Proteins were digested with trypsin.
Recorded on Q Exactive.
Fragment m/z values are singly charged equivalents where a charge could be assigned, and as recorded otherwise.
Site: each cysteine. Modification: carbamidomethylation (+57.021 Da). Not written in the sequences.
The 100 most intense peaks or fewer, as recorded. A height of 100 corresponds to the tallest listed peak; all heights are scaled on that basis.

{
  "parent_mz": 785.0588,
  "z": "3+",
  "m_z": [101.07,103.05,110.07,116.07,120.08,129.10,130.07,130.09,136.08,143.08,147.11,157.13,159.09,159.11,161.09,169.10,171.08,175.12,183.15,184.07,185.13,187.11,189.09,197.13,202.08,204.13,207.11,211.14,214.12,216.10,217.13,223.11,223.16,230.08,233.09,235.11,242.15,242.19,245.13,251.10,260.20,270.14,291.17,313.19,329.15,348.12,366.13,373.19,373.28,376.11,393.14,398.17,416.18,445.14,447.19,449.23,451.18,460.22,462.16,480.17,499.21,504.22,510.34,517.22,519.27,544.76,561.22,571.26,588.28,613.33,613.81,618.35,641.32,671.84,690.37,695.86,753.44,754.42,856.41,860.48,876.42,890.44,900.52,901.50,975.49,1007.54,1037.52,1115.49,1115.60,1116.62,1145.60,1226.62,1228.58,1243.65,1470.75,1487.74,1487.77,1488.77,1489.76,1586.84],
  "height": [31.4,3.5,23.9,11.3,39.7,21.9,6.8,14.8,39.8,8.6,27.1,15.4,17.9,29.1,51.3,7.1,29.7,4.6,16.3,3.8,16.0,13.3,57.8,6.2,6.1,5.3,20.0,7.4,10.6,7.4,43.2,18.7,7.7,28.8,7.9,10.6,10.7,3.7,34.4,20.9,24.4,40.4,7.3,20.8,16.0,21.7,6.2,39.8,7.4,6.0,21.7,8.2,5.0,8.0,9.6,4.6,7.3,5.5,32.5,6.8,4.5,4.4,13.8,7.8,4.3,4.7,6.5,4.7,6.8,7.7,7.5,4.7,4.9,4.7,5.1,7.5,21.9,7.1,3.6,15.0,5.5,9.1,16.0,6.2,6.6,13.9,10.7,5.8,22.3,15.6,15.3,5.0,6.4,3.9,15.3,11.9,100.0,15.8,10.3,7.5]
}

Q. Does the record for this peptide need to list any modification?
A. No, nothing to report.

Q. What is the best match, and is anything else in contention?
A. TSVNDYSVPFQSQFGWHILK
How sure: high
Runners-up: nothing close

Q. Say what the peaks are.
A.
y12: 1487.77
b2: 189.09
a2: 161.09
internal PF-CO: 217.13
b3-H2O: 270.14
Imm-Y: 136.08
internal PFQ: 373.19
Imm-F: 120.08
internal PF: 245.13
Imm-Q: 101.07
b2-H2O: 171.08
internal SV-CO: 159.11
internal ND: 230.08
y1: 147.11
y2: 260.20
Imm-H: 110.07
y9: 1115.60
y1-H2O: 129.10
y6: 753.44
internal DYS-H2O: 348.12
internal NDY: 393.14
internal YS: 251.10
internal YS-CO: 223.11
Imm-W: 159.09
internal VND: 329.15
y12 M+1: 1488.77
y12-NH3: 1470.75
y1-NH3: 130.09
y4: 510.34
internal SV: 187.11
internal VN: 214.12
internal YS-H2O: 233.09
b5: 517.22
y10-H2O 2+: 613.33
y13: 1586.84
y10-NH3 2+: 613.81
y11 2+: 695.86
y3: 373.28
internal QS: 216.10
internal SV-H2O: 169.10
internal NDYS: 480.17
internal PFQSQ: 588.28
internal DYS: 366.13
internal VP: 197.13
internal ND-CO: 202.08
internal PFQS: 460.22
internal SVND: 416.18
b5-H2O: 499.21
y10: 1243.65
y2-H2O: 242.19

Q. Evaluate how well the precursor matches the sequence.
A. The expected m/z is 785.0586, making the error +0.3 ppm.

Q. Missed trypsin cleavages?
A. Zero.

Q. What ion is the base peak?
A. That peak, m/z 1487.77, is y12: the last 12 residues (PFQSQFGWHILK), charge 1+.

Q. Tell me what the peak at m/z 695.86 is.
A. The peak at m/z 695.86 is y11 2+: the last 11 residues (FQSQFGWHILK), charge 2+.